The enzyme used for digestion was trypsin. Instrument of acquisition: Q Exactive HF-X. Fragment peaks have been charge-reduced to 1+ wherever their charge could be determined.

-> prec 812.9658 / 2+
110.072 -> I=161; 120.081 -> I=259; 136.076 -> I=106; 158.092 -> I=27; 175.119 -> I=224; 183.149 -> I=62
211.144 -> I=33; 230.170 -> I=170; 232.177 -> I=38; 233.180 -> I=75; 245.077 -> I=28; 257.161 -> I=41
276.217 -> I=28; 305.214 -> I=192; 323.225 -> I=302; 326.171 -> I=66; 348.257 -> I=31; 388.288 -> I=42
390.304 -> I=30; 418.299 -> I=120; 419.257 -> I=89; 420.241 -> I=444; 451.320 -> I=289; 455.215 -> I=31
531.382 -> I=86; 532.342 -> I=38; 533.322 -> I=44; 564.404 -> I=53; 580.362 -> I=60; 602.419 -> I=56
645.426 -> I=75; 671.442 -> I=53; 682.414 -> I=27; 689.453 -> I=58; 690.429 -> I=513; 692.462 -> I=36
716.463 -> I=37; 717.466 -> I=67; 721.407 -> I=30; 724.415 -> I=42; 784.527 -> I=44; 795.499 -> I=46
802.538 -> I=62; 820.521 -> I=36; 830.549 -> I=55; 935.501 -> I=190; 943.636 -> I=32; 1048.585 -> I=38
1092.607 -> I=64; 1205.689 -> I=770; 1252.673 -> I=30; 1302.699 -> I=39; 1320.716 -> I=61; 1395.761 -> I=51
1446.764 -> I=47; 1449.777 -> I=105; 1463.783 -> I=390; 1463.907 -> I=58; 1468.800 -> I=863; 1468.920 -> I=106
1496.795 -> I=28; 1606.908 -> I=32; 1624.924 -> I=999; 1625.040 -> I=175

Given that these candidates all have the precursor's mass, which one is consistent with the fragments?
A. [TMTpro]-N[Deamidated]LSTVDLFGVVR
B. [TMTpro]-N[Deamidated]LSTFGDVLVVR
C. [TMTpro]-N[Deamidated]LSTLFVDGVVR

Final answer: A, [TMTpro]-N[Deamidated]LSTVDLFGVVR.

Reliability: 99%
Ions assigned: 120.08: F immonium, 158.09: y1-NH3, 175.12: y1, 257.16: y2-NH3, 305.21: cleaved tag, 420.24: b1, 533.32: b2, 690.43: y6, 721.41: b4, 935.50: b6, 1048.59: b7, 1092.61: y10, 1205.69: y11, 1252.67: b9, 1624.92: precursor